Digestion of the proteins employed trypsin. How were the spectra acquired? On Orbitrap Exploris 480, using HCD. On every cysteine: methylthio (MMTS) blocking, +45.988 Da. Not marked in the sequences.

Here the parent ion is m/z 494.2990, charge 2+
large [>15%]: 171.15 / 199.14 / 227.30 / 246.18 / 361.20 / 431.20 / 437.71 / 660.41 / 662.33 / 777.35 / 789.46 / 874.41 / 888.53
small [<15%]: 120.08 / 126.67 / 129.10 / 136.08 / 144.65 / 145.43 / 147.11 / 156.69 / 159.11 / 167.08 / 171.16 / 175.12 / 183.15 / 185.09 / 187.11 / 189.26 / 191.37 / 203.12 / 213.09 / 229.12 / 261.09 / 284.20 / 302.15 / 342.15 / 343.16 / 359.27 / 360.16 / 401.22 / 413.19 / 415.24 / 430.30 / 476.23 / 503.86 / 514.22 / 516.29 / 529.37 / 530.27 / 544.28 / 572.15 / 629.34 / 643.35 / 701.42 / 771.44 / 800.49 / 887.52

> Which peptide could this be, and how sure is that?
VVEMVAIVK 99%

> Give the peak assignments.
m/z 129.10: y1-18
m/z 147.11: y1
m/z 171.15: a2
m/z 199.14: b2
m/z 246.18: y2
m/z 284.20: int VAI
m/z 302.15: int MVA
m/z 342.15: int VEM-18
m/z 359.27: y3
m/z 360.16: int VEM
m/z 415.24: int MVAI
m/z 430.30: y4
m/z 431.20: int EMVA
m/z 529.37: y5
m/z 629.34: b6
m/z 660.41: y6
m/z 771.44: y7-18
m/z 789.46: y7
m/z 888.53: y8

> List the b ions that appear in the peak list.
b2 and b6.

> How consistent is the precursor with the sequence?
The calculated m/z is 494.2990, so the error is 0.0 ppm.

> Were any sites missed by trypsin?
No, none.